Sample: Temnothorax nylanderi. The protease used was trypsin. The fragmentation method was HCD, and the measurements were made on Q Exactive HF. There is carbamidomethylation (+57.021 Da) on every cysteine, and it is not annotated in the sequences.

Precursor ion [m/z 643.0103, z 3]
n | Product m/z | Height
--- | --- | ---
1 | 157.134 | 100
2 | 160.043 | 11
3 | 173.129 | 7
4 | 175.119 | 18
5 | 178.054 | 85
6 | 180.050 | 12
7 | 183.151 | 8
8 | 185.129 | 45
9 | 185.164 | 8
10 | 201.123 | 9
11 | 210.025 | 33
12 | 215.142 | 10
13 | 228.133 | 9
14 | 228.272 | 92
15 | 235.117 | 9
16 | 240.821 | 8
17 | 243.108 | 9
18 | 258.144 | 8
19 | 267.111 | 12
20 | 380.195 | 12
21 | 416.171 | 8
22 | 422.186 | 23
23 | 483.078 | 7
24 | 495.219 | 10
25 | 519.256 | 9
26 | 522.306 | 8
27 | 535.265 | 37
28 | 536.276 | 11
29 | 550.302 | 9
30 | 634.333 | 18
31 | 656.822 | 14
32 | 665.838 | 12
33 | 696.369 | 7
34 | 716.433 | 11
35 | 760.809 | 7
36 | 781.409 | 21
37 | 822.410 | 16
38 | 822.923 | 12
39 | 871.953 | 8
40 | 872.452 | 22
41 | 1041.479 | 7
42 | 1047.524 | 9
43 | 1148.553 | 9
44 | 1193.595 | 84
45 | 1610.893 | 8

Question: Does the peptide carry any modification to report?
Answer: No, nothing to report.

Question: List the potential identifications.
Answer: {"AIVAIEHPSEVFVISCR": "99%"}

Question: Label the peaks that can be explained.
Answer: 175.12 [y1+] | 422.19 [y3+] | 535.27 [y4+] | 634.33 [y5+] | 781.41 [y6+] | 1193.60 [y10+] | 665.84 [y11++] | 822.41 [y14++] | 871.95 [y15++] | 185.13 [b2+] | 656.82 [y11-H2O++] | 157.13 [a2+] | 173.13 [IS-CO internal] | 201.12 [IS internal] | 267.11 [EH internal] | 380.20 [IEH internal]

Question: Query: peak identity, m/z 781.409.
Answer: The peak at m/z 781.409 is y6+: the last 6 residues (FVISCR), charge 1+.